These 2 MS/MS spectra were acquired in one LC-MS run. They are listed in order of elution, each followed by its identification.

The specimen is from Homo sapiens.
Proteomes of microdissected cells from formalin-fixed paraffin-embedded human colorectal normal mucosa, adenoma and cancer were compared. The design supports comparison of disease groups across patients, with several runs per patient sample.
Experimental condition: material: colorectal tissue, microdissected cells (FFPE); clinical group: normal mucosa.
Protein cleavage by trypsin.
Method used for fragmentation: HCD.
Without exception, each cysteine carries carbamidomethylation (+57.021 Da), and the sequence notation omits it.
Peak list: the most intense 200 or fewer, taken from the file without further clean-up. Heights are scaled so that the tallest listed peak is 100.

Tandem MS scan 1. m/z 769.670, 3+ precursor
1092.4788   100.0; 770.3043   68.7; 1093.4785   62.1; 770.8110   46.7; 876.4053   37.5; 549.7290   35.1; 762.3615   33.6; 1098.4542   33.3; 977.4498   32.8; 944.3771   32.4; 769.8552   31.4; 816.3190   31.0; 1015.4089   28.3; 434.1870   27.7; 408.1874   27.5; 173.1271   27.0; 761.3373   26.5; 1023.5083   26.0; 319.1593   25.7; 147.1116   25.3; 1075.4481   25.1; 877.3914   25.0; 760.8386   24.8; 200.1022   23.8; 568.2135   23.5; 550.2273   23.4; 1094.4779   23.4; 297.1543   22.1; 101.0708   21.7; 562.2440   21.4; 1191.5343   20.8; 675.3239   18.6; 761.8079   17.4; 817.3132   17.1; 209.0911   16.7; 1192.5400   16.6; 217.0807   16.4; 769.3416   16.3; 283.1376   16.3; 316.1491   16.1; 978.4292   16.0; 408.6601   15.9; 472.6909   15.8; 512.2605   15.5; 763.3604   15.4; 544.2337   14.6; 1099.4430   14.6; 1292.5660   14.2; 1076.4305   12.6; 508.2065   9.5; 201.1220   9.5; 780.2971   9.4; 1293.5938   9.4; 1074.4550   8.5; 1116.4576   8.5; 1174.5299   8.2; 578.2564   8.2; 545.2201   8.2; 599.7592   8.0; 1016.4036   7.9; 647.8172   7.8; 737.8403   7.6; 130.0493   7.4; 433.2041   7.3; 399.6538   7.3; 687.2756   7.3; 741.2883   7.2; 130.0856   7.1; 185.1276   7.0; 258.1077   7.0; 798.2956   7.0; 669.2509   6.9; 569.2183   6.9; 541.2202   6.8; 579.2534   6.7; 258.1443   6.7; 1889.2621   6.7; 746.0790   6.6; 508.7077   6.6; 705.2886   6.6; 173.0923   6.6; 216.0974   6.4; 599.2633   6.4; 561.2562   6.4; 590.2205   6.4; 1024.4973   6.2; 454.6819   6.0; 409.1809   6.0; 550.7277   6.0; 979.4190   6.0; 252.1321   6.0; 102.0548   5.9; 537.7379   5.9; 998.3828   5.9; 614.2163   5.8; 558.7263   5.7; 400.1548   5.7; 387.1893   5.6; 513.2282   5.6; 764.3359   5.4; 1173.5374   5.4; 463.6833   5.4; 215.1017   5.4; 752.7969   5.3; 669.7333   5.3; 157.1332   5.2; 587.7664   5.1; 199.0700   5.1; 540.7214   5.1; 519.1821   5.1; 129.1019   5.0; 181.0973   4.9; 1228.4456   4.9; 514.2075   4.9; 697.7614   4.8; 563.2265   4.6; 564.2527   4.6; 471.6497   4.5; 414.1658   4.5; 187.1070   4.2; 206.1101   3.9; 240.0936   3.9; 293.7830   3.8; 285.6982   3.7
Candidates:
#1 EPAQCTEQATVDTNSLQN(+0.98)GDK (good)
Modified residues: deamidation on N18
Formula: C91H147N27O41S
Calculated monoisotopic mass: 2305.9968 Da
Protein match: Breast carcinoma-amplified sequence 1 (BCAS1, O75363)
Interpreted peaks: imm Q at 101.0708, a1 at 102.0548, y1-H2O at 129.1019, y1-NH3 at 130.0856, y1 at 147.1116, int(AT) at 173.0923, int(TV-CO) at 173.1271, int(VD-CO) at 187.1070, int(DT-H2O) at 199.0700, int(AQ) at 200.1022, int(TV) at 201.1220, b2-H2O at 209.0911, int(VD) at 215.1017, int(TN) at 216.0974, int(DT) at 217.0807, int(EQ) at 258.1077, int(PAQ) at 297.1543, int(TVD) at 316.1491, y3 at 319.1593, int(ATVD) at 387.1893, b4-H2O at 408.1874, y4 at 434.1870, int(QCTE) at 519.1821, y10-H2O 2+ at 537.7379, y5-H2O at 544.2337, y5-NH3 at 545.2201, y5 at 562.2440, b5-H2O at 568.2135, b5-H2O 13C at 569.2183, y11-NH3 2+ at 587.7664, y6 at 675.3239, b6 at 687.2756, y14-NH3 2+ at 737.8403, y7 at 762.3615, y7 13C at 763.3604, b7-H2O at 798.2956, b7 at 816.3190, y8 at 876.4053, b8 at 944.3771, y9 at 977.4498, b9-NH3 at 998.3828, b9 at 1015.4089, b9 13C at 1016.4036, y10-H2O at 1074.4550, y10-NH3 at 1075.4481, y10 at 1092.4788, y10 13C at 1093.4785, y10 13C2 at 1094.4779, b10-H2O at 1098.4542, b10-NH3 at 1099.4430, b10 at 1116.4576, y11-H2O at 1173.5374, y11-NH3 at 1174.5299, y11 at 1191.5343, y11 13C at 1192.5400

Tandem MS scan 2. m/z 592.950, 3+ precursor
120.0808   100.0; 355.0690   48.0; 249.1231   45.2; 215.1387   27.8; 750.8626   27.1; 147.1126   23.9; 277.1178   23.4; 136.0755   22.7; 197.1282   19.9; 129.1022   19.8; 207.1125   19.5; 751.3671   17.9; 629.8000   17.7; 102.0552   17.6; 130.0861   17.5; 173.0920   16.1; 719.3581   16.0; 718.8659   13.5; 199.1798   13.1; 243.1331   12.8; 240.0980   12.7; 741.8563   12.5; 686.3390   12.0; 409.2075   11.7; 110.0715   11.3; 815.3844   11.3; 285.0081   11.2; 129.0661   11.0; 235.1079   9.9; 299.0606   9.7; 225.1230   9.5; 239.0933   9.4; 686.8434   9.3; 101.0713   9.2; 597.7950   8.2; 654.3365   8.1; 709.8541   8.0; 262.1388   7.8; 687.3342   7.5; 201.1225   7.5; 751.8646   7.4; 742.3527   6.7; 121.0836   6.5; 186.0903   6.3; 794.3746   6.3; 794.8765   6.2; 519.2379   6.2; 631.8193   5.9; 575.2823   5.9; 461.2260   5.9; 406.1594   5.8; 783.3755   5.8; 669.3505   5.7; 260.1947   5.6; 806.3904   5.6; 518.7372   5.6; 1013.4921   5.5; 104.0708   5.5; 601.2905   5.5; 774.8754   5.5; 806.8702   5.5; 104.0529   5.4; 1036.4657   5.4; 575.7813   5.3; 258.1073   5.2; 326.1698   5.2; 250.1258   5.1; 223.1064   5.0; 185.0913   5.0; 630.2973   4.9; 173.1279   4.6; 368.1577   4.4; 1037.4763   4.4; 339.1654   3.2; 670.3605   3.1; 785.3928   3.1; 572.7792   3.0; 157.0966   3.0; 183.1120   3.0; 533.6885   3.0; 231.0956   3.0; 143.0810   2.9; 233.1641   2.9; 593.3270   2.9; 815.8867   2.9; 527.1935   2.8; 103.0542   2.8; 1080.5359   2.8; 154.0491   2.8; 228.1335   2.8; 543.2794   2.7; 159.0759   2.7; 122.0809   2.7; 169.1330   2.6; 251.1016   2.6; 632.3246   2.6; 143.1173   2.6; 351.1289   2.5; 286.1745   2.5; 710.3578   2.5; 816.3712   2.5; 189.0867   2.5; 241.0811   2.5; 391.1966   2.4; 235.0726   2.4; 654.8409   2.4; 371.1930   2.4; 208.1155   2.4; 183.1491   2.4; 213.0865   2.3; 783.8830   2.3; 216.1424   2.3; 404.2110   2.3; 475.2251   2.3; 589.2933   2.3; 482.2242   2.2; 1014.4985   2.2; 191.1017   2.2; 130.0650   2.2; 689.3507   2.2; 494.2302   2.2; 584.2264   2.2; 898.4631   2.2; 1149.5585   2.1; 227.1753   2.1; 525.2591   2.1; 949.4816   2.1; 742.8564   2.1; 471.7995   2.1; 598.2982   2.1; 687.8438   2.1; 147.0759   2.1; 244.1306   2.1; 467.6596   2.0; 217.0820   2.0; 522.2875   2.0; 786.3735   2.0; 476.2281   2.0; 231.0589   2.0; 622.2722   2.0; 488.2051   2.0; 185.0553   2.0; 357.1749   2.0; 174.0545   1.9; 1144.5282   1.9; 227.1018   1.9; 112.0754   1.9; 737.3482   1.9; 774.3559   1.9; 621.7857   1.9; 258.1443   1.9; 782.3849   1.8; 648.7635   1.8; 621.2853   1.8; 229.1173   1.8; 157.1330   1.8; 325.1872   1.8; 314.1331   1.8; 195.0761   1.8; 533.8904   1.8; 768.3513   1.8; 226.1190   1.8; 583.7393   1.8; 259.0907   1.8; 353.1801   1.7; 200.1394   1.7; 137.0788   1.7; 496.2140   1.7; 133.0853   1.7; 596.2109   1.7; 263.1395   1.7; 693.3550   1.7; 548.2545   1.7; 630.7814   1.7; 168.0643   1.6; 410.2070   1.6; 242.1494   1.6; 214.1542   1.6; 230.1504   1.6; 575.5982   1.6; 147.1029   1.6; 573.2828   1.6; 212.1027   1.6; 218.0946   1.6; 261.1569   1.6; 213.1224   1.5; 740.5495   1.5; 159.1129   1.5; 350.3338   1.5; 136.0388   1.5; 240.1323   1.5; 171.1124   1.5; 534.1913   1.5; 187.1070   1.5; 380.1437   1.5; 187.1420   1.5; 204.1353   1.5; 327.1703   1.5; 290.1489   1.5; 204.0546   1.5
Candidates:
#1 FEELNMDLFRSTM(+15.99)K (firm)
Modified residues: oxidation on M13
Formula: C77H121N19O25S2
Calculated monoisotopic mass: 1775.8222 Da
Protein match: Endoplasmic reticulum chaperone BiP (HSPA5, P11021)
Interpreted peaks: imm E at 102.0552, imm M at 104.0529, imm F at 120.0808, imm F 13C at 121.0836, y1-H2O at 129.1022, y1-NH3 at 130.0861, y1 at 147.1126, y2-CH4SO at 230.1504, a2 at 249.1231, a2 13C at 250.1258, b2 at 277.1178, int(ELN-H2O) at 339.1654, int(ELN) at 357.1749, b3 at 406.1594, y4 at 482.2242, b4 at 519.2379, y9 2+ at 572.7792, y9 2+ 13C at 573.2828, y10-CH4SO 2+ at 597.7950, y10-CH4SO 2+ 13C at 598.2982, y10-NH3 2+ at 621.2853, y10-NH3 2+ 13C at 621.7857, y10 2+ at 629.8000, y10 2+ 13C at 630.2973, y11-CH4SO 2+ at 654.3365, y11-CH4SO 2+ 13C at 654.8409, y11 2+ at 686.3390, y11 2+ 13C at 686.8434, y12-CH4SO 2+ at 718.8659, y12-H2O 2+ at 741.8563, y12-H2O 2+ 13C at 742.3527, y12-H2O 2+ 13C2 at 742.8564, y12 2+ at 750.8626, y12 2+ 13C at 751.3671, y12 2+ 13C2 at 751.8646, y6 at 785.3928, y13-H2O 2+ at 806.3904, b13-H2O 2+ at 806.8702, y13 2+ at 815.3844, y13 2+ 13C at 815.8867, y7 at 898.4631, y8 at 1013.4921, y8 13C at 1014.4985, y9 at 1144.5282